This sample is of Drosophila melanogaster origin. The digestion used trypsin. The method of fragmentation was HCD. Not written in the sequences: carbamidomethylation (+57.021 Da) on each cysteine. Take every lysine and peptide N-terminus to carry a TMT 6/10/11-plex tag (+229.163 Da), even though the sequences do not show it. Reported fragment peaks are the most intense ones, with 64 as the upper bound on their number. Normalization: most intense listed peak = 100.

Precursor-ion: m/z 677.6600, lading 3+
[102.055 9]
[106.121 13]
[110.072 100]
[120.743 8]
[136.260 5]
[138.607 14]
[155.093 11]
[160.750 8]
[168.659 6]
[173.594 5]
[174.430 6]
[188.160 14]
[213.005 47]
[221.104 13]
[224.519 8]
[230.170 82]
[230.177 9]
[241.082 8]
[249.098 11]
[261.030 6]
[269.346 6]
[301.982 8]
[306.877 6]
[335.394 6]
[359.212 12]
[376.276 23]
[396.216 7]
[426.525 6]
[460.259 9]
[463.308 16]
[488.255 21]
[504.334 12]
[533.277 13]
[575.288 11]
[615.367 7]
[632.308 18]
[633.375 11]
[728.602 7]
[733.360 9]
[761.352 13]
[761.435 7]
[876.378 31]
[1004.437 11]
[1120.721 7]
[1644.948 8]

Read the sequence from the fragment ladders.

A precursor at m/z 677.6600 with charge 3+ means a neutral mass of 2029.958 Da.

Take water plus a proton (19.018) as the start and read the y series from the C-terminus:
y1 376.276: +357.258 = K(+229.16)
y2 504.334: +128.058 = Q
y3 633.375: +129.041 = E
y4 761.435: +128.060 = Q
Gap between the last y ion and the whole peptide (MH+): 1269.53 = a gap that this step does not resolve

From a start of one proton (1.007), the b ions read from the N-terminal end:
b1 359.212: +358.205 = E with the terminal +229.16
b2 488.255: +129.043 = E
b3 575.288: +87.033 = S
b4 632.308: +57.020 = G
b5 761.352: +129.044 = E
b6 876.378: +115.026 = D
b7 1004.437: +128.059 = Q

Given the precursor mass, the b ion at 1004.437 and the y ion at 761.435 break bonds that are 266.10 apart: a gap that may be E + H (this step gives no order)

Result: EESGEDQ<gap 266.10>QEQK, incomplete where a mass is shown.

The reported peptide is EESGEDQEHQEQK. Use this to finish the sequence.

EH weighs 266.102, for the gap of 266.10.
Its calculated mass is 2029.959 Da, and the precursor gives 2029.958.

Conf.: 0.99
Peak identities:
102.055: immonium E
110.072: immonium H
230.170: tag ion
359.212: b1
376.276: y1
460.259: a2
488.255: b2
504.334: y2
575.288: b3
615.367: y3-H2O
632.308: b4
633.375: y3
733.360: a5
761.352: b5
761.435: y4
876.378: b6
1004.437: b7